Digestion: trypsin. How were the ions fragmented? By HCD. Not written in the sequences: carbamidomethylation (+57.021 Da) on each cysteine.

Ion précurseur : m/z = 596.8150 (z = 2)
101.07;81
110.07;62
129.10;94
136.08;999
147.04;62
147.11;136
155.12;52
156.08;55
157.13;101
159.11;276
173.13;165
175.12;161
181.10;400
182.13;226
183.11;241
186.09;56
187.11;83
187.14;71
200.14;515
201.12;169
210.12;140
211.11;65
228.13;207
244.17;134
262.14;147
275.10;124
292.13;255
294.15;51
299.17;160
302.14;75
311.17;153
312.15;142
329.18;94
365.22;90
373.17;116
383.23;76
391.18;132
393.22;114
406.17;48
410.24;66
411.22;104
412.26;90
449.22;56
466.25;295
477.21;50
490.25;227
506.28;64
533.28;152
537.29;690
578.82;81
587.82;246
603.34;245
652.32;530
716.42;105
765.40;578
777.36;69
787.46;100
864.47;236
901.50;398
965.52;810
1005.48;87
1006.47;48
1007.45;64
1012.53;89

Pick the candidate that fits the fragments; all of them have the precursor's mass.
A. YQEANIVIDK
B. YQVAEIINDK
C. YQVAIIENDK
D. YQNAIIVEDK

(D)
Compare the matched b and y ions: 4 for A, 4 for B, 4 for C and 11 for D.

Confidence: 0.99
Marked peaks: Imm-Q (101.07); y1-H2O (129.10); Imm-Y (136.08); y1 (147.11); y2 (262.14); b2-NH3 (275.10); b2 (292.13); int NAI (299.17); y3-H2O (373.17); y3 (391.18); b3 (406.17); int NAII (412.26); b4 (477.21); y4 (490.25); y9-H2O++ (506.28); y5 (603.34); y6 (716.42); y7 (787.46); y8 (901.50); y9-NH3 (1012.53)